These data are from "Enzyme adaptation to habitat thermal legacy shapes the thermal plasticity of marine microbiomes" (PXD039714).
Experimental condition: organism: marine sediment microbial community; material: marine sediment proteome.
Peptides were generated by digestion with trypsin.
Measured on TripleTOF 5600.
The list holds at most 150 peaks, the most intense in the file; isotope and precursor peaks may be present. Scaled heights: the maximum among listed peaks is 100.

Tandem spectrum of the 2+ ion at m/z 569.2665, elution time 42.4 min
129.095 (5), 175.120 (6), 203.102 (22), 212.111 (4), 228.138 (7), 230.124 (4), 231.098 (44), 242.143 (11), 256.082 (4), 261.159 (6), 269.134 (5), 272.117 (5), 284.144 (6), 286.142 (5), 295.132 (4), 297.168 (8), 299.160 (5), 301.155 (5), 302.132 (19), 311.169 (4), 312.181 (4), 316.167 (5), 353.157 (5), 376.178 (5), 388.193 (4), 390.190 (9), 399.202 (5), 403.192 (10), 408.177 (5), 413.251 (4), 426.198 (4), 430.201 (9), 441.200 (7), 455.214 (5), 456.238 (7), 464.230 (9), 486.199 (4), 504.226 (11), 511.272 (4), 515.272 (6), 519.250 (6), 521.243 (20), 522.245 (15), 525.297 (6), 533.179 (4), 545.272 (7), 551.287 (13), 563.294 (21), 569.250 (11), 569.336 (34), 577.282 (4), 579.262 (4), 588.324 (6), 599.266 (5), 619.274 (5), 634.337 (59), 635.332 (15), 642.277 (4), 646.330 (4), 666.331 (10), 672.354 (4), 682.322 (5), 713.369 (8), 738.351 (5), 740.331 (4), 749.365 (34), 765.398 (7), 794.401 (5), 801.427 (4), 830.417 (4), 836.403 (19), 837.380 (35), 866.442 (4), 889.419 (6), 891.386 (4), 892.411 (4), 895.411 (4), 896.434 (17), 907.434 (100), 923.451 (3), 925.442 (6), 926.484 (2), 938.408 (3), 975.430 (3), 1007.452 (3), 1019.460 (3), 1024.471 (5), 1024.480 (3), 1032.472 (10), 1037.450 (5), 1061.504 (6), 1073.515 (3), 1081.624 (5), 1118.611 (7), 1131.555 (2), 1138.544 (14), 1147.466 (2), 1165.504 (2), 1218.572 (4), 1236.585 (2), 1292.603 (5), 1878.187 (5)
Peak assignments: y1 +R 175.12 | y4 +GTM 464.23 | y6 +LG 634.34 | y7 +D 749.37 | y8 +S 836.40 | y9 +A 907.43 | b2 +TE 231.10 | b3 +A 302.13 | y5-NH3 504.23 | y9-H2O 889.42 | y10-NH3 1019.46 | b6-H2O 599.27 | a2 203.10 | internal DLG 286.14
Candidate: TEASDLGGTMR (high, 99%)
Modified residues: none
Chemical formula: C44H76N14O19S
Cleavages seen: 6 of 10
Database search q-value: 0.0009